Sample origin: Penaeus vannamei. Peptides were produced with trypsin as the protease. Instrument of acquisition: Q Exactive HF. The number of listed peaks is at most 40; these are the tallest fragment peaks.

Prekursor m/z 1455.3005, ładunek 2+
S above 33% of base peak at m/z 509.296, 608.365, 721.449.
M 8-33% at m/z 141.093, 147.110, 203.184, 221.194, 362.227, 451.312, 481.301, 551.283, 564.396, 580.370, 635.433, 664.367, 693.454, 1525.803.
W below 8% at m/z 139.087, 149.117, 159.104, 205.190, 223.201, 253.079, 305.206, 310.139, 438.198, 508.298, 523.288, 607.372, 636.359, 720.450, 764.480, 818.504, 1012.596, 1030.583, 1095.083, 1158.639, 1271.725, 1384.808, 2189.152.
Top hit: (itraq8)-GFVLPPDQIIPTGEETFEALK(itraq8)
Posterior probability: 99%
Modified residues: an iTRAQ 8-plex tag on the N-terminus and an iTRAQ 8-plex tag on K21
Formula: C121[13C]14H213N29[15N]2O39
Monoisotopic mass: 2908.6047 Da
Backbone bonds with an ion: 14 of 20
Protein's organism: Penaeus vannamei
Neutral mass: 2908.586 Da
Order not shown by the fragments: P6-D7, P11-E15, T16-F17
What each peak is: 310.139 int(PPD); 362.227 b1; 438.198 int(PPDQ); 451.312 y1; 481.301 a2; 509.296 b2; 551.283 int(PPDQI); 564.396 y2; 580.370 a3; 608.365 b3; 635.433 y3; 664.367 int(PPDQII); 693.454 a4; 721.449 b4; 764.480 y4; 818.504 b5; 1012.596 y6; 1030.583 b7; 1095.083 y17++; 1158.639 b8; 1271.725 b9; 1384.808 b10; 1525.803 y11; 2189.152 y17